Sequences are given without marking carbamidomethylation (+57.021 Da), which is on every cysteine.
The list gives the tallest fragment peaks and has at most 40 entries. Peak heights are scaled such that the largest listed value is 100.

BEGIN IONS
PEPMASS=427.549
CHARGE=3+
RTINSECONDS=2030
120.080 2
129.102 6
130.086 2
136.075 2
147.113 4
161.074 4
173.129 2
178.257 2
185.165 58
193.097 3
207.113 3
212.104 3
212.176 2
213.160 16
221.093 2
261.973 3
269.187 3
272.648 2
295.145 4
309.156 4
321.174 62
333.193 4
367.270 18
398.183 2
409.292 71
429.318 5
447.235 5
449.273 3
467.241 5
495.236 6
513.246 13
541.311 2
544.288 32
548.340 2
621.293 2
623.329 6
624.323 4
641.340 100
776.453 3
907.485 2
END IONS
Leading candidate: GMGGAMDLVSSKK
Estimated probability: 0.90
Other candidates: none
Share of listed intensity explained: 5%; Bond coverage: 5 of 12; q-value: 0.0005; Precursor neutral mass: 1279.625 Da
Fragment ions:
129.102 y1-H2O
130.086 y1-NH3
147.113 y1
161.074 a2
449.273 y4
548.340 y5
776.453 y7
907.485 y8

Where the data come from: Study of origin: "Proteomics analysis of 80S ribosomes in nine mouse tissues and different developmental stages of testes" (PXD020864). The sample was prepared from Mus musculus. Experimental condition: material: testis; time: adult; extract: 80S ribosome (monosome) proteins. Proteins were subjected to digestion with trypsin. These are HCD spectra acquired on Orbitrap Fusion Lumos.